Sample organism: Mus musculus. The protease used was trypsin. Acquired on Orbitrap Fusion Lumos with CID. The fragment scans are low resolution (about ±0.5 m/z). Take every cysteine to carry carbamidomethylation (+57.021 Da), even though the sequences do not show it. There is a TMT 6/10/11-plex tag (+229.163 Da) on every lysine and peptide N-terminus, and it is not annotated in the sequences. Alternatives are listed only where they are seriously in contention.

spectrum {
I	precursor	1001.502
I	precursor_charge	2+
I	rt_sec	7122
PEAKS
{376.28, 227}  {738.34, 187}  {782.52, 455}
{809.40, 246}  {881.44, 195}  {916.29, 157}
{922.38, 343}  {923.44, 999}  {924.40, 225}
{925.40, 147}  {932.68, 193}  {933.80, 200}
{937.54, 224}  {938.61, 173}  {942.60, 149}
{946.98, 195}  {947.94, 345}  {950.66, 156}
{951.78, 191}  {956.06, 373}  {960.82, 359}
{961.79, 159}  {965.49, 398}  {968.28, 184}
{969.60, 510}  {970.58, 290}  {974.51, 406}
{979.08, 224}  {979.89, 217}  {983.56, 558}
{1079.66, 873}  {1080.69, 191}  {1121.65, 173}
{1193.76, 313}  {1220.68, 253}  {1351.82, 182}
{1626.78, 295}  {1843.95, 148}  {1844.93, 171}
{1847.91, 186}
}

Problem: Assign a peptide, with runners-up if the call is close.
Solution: CCTSANPTVCFVK, very high, 99%

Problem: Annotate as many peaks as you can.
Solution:
| m/z | ion |
|---|---|
| 376.28 | y1 |
| 782.52 | y4 |
| 881.44 | y5 |
| 1079.66 | y7 |
| 1193.76 | y8 |
| 1351.82 | y10 |
| 738.34 | b4 |
| 809.40 | b5 |
| 923.44 | b6 |
| 1121.65 | b8 |
| 1220.68 | b9 |
| 1626.78 | b12 |
| 924.40 | b6 iso1 |
| 1080.69 | y7 iso1 |

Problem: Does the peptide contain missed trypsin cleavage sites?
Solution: It has none.

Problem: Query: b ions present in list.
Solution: b4, b5, b6, b8, b9 and b12.